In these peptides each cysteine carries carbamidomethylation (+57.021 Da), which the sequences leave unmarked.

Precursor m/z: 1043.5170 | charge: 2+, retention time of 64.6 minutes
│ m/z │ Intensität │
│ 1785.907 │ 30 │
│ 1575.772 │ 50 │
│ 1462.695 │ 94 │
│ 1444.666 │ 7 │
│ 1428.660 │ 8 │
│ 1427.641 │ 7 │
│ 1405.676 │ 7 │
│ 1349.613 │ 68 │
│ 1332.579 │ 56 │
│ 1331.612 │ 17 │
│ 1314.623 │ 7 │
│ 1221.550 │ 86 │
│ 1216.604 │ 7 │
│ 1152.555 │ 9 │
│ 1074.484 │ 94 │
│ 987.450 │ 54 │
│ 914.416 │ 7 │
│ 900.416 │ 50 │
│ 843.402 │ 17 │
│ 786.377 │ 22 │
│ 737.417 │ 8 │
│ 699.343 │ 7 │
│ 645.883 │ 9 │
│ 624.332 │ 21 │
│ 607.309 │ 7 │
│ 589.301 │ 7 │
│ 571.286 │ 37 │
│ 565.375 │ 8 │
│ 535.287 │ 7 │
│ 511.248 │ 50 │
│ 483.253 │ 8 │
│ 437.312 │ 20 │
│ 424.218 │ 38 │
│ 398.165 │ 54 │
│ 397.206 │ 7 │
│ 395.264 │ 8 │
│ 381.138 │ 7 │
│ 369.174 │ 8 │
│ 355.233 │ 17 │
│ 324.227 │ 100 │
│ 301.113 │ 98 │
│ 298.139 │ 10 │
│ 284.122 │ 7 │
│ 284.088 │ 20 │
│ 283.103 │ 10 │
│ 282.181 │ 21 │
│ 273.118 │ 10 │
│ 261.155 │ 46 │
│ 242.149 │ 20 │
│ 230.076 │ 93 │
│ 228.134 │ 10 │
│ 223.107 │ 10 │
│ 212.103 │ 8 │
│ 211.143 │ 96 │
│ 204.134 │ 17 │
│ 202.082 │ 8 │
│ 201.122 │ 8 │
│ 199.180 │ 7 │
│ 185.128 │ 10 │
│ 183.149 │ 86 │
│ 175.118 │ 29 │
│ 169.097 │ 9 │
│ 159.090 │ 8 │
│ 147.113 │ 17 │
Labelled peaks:
mz,ion
147.113,y1 +K
204.134,y2 +G
261.155,y3 +G
424.218,y4 +Y
571.286,y5 +F
699.343,y6 +Q
786.377,y7 +S
843.402,y8 +G
900.416,y9 +G
987.450,y10 +S
1074.484,y11 +S
1221.550,y12 +F
1349.613,y13 +Q
1462.695,y14 +I
1575.772,y15 +I
1785.907,y17 +PI
230.076,b2 +ND
301.113,b3 +A
398.165,b4 +P
511.248,b5 +I
624.332,b6 +I
737.417,b7 +I
1332.579,y13-NH3
283.103,b3-H2O
284.088,b3-NH3
381.138,b4-NH3
607.309,b6-NH3
202.082,a2
273.118,a3
483.253,a5
169.097,int AP
183.149,int PI-CO
211.143,int PI
242.149,int IQ
282.181,int API
284.122,int DAP
324.227,int PII
355.233,int IIQ
395.264,int APII
397.206,int DAPI
437.312,int PIII
Interpretation: NDAPIIIQFSSGGSQFYGGK (confidence 99%)
Modifications: none | Calculated mass: 2085.0167 Da | Precursor error: +1.3 ppm | Organism: Phaeodactylum tricornutum | Observed mass: 2085.019 Da | Order not fixed by the main ion series: N1-D2

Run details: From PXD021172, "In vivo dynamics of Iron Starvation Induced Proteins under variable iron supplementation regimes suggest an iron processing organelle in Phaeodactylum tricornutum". Sample from Phaeodactylum tricornutum. Recorded for this sample: material: cells. Cleaved with trypsin. Spectra from Q Exactive Plus.